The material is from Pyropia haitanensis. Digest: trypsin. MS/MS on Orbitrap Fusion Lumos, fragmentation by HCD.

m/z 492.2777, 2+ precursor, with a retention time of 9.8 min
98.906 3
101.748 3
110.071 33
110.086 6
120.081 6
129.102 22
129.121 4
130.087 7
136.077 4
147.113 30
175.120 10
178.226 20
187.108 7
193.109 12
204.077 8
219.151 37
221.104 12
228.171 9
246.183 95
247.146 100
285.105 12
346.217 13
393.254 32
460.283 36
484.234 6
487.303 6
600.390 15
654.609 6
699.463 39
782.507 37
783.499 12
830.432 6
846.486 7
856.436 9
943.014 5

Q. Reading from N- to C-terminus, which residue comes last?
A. That is arginine (R).

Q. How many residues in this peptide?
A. Its length is 8 residues.

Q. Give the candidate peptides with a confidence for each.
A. HM(ox)VILAQR
Chance of being right: 99%

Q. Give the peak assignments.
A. {"y1": 175.12, "y4": 487.30, "y5": 600.39, "y6": 699.46, "y7": 846.49, "b2": 285.11, "b2-CH4SO": 221.10, "precursor-CH4SO²⁺": 460.28, "H immonium": 110.07}